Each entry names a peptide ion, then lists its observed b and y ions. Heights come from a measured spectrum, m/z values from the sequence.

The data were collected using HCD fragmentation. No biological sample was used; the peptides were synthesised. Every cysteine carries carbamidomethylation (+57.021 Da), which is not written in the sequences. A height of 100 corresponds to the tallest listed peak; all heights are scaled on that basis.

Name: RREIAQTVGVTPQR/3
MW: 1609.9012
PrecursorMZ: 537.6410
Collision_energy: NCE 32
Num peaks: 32
157.108 4 b2++
175.119 41 y1
200.619 2 y3++
221.630 18 b3++
278.172 3 b4++
313.210 3 b2
313.690 7 b5++
377.720 23 b6++
378.722 3 y7++
400.230 21 y3
428.243 29 b7++
429.246 2 y8++
442.252 2 b3
477.778 24 b8++
501.278 21 y4
506.288 22 b9++
555.336 1 b4
555.823 19 b10++
585.336 4 y11++
600.346 11 y5
606.346 45 b11++
626.373 2 b5
657.368 100 y6
718.902 33 b13++
727.907 8 y13++
754.432 3 b6
756.436 24 y7
855.480 2 b7
857.484 18 y8
985.543 3 y9
1056.580 2 y10
1169.664 5 y11

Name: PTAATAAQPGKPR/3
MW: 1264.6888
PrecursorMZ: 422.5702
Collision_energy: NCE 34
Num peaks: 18
175.119 7 y1
199.108 10 b2
270.145 8 b3
272.172 12 y2
277.674 21 y5++
341.182 8 b4
400.267 3 y3
442.230 6 b5
457.288 16 y4
463.264 5 y9++
498.783 5 y10++
513.267 17 b6
554.341 100 y5
584.304 4 b7
682.399 7 y6
753.437 10 y7
824.474 7 y8
925.521 5 y9

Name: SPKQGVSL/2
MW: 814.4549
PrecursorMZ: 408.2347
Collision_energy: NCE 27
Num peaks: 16
132.102 50 y1
185.092 9 b2
219.134 100 y2
249.637 2 b5++
299.171 6 b6++
313.187 6 b3
318.202 1 y3
342.687 10 b7++
364.719 30 y7++
441.246 8 b4
498.267 19 b5
503.282 2 y5
597.336 55 b6
631.377 16 y6
684.367 24 b7
728.430 4 y7

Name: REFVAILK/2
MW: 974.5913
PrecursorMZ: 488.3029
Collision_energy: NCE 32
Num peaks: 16
147.113 44 y1
260.197 32 y2
266.648 1 b4++
286.151 1 b2
302.166 4 b5++
358.708 1 b6++
373.281 3 y3
433.219 2 b3
444.318 2 y4
532.288 11 b4
543.386 1 y5
603.325 74 b5
690.455 1 y6
716.409 100 b6
819.497 1 y7
829.493 35 b7

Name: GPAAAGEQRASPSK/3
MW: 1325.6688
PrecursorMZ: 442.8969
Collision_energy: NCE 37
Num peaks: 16
147.113 43 y1
155.081 100 b2
226.119 46 b3
234.145 22 y2
297.156 9 b4
331.198 42 y3
387.217 16 y7++
480.249 33 y9++
515.767 64 y10++
551.286 46 y11++
586.805 35 y12++
645.368 10 y6
773.426 19 y7
902.469 17 y8
959.490 39 y9
1030.528 25 y10

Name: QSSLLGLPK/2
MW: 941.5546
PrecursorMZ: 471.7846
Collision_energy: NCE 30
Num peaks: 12
147.113 8 y1
216.098 7 b2
244.166 100 y2
303.130 1 b3
320.723 1 y6++
357.250 5 y3
414.271 47 y4
527.355 43 y5
640.439 7 y6
727.471 19 y7
796.456 1 b8
814.503 10 y8

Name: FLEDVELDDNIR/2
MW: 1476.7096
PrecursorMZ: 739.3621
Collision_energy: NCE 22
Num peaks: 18
175.119 12 y1
261.160 57 b2
390.202 26 b3
402.246 7 y3
505.229 25 b4
517.273 17 y4
604.298 55 b5
609.286 24 y10++
632.300 45 y5
665.828 14 y11++
733.340 26 b6
745.384 59 y6
846.424 16 b7
874.427 100 y7
961.451 5 b8
973.495 27 y8
1088.522 42 y9
1217.564 71 y10

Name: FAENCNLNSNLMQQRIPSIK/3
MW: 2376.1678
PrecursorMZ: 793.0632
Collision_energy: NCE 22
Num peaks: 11
147.113 21 y1
219.113 100 b2
348.155 47 b3
444.282 21 y4
462.198 20 b4
707.895 23 y12++
764.917 70 y13++
821.459 27 y14++
878.480 54 y15++
958.496 31 y16++
1015.517 51 y17++

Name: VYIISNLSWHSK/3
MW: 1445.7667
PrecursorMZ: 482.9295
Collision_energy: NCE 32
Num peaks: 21
147.113 3 y1
234.145 12 y2
263.139 41 b2
322.661 2 y5++
371.204 30 y3
376.223 8 b3
379.203 3 y6++
436.225 4 y7++
479.741 17 y8++
489.307 1 b4
536.283 16 y9++
557.283 18 y4
592.825 9 y10++
644.315 45 y5
674.356 3 y11++
690.382 1 b6
757.399 17 y6
871.442 20 y7
958.474 100 y8
1071.558 29 y9
1184.642 1 y10

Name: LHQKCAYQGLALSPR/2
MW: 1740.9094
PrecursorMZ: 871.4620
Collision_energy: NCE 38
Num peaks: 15
175.119 10 y1
251.150 100 b2
272.172 13 y2
359.204 13 y3
379.209 40 b3
472.288 5 y4
543.325 14 y5
713.430 25 y7
814.920 7 y14++
841.489 20 y8
1004.552 27 y9
1075.589 28 y10
1235.620 60 y11
1363.715 45 y12
1491.774 28 y13

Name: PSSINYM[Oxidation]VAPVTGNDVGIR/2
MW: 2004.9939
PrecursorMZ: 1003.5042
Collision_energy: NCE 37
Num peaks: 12
175.119 36 y1
185.092 16 b2
272.124 18 b3
345.224 13 y3
444.293 67 y4
499.251 11 b5
559.320 9 y5
730.384 10 y7
831.432 16 y8
1027.553 100 y10
1098.590 63 y11
1197.659 39 y12

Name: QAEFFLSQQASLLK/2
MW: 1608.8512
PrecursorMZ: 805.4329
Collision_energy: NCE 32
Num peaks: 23
147.113 20 y1
200.103 51 b2
260.197 23 y2
329.146 60 b3
373.281 13 y3
437.753 1 y8++
460.313 32 y4
476.214 10 b4
531.350 25 y5
567.830 1 y10++
623.282 5 b5
659.409 19 y6
736.366 3 b6
787.467 17 y7
874.499 100 y8
951.457 2 b8
987.583 68 y9
1134.652 48 y10
1237.585 1 b11
1281.720 26 y11
1410.763 19 y12
1463.753 1 b13
1481.800 4 y13

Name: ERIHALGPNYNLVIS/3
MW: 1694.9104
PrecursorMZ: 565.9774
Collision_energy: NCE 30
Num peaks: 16
106.050 5 y1
110.071 2 immonium H
219.134 23 y2
389.222 2 b7++
494.770 14 b9++
536.294 4 b4
576.301 18 b10++
607.331 3 b5
633.323 100 b11++
689.865 71 b12++
720.415 9 b6
739.399 15 b13++
777.437 3 b7
1151.596 1 b10
1265.639 2 b11
1378.723 2 b12

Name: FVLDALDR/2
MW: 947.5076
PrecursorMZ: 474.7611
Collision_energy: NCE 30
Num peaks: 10
175.119 10 y1
247.144 24 b2
290.146 2 y2
351.693 1 y6++
360.228 1 b3
403.230 3 y3
474.267 31 y4
589.294 32 y5
702.378 100 y6
801.446 10 y7